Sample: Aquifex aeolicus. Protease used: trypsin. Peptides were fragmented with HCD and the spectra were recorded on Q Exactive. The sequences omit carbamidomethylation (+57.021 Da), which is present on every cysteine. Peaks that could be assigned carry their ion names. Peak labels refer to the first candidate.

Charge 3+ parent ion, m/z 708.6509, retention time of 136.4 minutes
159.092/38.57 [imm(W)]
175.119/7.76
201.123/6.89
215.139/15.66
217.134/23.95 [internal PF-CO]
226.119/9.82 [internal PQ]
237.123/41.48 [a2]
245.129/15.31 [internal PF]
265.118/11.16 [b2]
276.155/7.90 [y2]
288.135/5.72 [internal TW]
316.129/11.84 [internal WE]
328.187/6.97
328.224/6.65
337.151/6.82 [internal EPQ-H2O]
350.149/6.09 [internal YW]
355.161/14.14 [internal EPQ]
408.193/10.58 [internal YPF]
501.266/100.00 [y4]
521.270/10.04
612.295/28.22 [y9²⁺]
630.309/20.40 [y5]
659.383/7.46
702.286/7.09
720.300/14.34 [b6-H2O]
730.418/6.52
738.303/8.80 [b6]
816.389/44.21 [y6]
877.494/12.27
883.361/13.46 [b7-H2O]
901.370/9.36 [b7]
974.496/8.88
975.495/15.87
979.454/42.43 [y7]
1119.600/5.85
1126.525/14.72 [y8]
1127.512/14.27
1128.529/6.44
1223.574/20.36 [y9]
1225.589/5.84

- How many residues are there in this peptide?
  Length: 16 residues.

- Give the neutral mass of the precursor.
  Multiplying (m/z − 1.00728) by 3 gives a neutral mass of 2122.931 Da.

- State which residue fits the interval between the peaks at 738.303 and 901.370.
  The residue mass of tyrosine (Y) is 163.063, which matches the gap of 163.067.

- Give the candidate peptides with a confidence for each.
  TYGTWEYPFYWEPQEK 0.99

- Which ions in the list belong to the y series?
  y2, y4, y5, y6, y7, y8 and y9.